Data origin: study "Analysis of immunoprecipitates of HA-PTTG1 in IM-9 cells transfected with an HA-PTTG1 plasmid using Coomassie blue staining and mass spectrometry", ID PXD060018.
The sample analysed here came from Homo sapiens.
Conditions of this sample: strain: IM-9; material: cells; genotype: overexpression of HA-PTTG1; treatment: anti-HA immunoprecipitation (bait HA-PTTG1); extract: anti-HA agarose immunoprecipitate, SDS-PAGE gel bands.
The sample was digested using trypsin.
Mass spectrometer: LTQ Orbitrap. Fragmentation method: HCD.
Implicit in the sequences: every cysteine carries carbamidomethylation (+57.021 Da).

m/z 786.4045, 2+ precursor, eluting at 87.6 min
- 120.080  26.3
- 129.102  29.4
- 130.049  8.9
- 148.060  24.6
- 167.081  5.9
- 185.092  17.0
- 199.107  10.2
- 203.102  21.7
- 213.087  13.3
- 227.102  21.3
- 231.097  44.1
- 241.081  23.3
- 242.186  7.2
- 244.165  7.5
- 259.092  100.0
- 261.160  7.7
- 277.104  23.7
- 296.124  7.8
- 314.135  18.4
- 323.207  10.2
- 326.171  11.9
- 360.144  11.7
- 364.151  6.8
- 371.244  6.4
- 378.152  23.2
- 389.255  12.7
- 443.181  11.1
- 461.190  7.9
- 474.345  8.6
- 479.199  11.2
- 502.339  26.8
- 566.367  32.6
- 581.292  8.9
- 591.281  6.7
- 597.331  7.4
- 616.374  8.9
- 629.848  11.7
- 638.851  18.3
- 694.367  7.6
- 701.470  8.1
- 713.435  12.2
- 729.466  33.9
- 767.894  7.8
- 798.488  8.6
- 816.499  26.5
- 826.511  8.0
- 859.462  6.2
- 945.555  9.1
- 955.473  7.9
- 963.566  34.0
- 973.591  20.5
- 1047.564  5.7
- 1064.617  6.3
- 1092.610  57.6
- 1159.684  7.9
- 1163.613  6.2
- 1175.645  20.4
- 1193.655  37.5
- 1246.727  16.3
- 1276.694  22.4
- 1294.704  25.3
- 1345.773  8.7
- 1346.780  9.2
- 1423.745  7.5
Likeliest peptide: EPSGGGGTALLNKENK [0.60]
Peak identities: 261.16 is y2 | 629.85 is y13++ | 227.10 is b2 | 314.14 is b3 | 129.10 is y1-H2O | 296.12 is b3-H2O | 199.11 is a2